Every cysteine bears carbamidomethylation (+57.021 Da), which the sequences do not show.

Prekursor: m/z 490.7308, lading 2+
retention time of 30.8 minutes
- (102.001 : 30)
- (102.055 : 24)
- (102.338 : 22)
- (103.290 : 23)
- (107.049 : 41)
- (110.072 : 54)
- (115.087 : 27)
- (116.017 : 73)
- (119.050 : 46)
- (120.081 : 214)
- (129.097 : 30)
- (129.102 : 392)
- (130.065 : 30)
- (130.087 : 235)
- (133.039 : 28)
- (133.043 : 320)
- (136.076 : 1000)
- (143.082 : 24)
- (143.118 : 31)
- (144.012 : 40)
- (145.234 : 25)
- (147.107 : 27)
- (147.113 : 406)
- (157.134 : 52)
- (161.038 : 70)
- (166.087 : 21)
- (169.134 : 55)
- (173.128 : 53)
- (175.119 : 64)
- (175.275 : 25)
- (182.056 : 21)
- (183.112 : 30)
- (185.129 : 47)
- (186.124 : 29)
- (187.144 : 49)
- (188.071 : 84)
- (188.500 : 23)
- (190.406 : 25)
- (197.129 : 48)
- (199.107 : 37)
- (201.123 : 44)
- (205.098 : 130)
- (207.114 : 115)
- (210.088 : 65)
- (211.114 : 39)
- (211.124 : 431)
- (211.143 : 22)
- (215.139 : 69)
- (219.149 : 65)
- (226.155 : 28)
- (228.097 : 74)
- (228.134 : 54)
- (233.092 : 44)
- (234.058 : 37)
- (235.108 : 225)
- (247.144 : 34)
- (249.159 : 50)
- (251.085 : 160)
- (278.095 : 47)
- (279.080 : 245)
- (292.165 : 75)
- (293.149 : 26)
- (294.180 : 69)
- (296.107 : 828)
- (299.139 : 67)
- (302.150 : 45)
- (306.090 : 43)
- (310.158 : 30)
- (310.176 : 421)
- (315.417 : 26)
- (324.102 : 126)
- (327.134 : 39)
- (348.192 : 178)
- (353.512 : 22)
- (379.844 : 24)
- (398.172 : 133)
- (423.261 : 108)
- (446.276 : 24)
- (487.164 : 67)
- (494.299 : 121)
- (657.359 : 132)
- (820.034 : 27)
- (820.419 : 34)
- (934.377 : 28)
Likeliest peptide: CYYALYK
Conf.: 0.99
Error: -0.3 ppm | Explained intensity: 61% | Bonds covered: 6 of 6 | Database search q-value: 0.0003
Assigned peaks: 136.08 [imm. Y], 296.11 [a2+], 310.18 [y2+], 147.11 [y1+], 129.10 [y1-H2O+], 133.04 [a1+], 130.09 [y1-NH3+], 235.11 [internal YA], 348.19 [internal YAL], 398.17 [internal YYA], 657.36 [y5+], 324.10 [b2+], 494.30 [y4+], 207.11 [internal YA-CO], 423.26 [y3+], 292.17 [y2-H2O+], 299.14 [internal YY-CO], 487.16 [b3+], 157.13 [internal AL-CO], 185.13 [internal AL], 306.09 [b2-H2O+], 327.13 [internal YY], 820.42 [y6+], 293.15 [y2-NH3+]

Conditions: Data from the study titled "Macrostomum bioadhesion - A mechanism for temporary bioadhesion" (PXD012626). Sample species: Macrostomum lignano. The study identifies the proteins behind temporary adhesion in the flatworm Macrostomum lignano. Adhesive footprints from intact and tail-amputated worms, deglycosylated tail tissue, and lectin PNA pull-downs with blocked-lectin controls were analysed by LC-MS/MS after digestion with different proteases. Experimental condition: strain: DV1. Protease: trypsin. The peptide ions were fragmented by HCD; the mass spectrometer was Q Exactive.